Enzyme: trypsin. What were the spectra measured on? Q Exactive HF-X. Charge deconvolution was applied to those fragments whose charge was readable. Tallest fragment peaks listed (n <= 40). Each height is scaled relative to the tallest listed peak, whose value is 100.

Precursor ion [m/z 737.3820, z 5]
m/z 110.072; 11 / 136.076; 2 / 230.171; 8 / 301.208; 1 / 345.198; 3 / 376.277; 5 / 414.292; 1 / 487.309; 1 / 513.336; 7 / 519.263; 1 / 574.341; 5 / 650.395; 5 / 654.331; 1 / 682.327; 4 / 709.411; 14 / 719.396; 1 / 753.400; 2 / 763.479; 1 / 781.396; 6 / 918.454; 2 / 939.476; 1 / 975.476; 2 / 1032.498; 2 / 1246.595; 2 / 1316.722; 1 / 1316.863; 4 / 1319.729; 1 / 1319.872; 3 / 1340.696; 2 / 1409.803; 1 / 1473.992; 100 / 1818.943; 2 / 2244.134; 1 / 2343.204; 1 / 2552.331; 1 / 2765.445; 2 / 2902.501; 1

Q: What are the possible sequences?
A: [+229.1629]-N[+0.9840]SSYVHGGVDASGK[+229.1629]PQEAVYGQNDIHHK[+229.1629] (near certain)

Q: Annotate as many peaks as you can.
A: y(1) (376.277), y(2) (513.336), y(3) (650.395), y(4) (763.479), y(9) (1340.696), y(19) (2552.331), y(22) (2765.445), y(23) (2902.501), b(1) (345.198), b(3) (519.263), b(4) (682.327), b(5) (781.396), b(6) (918.454), b(7) (975.476), b(8) (1032.498), b(10) (1246.595), b(14) (1818.943), b(18) (2244.134), b(19) (2343.204), a(4) (654.331), a(5) (753.400), immonium H (110.072), immonium Y (136.076), whole tag (230.171)

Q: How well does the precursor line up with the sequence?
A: Calculated m/z: 737.3822; error: -0.2 ppm.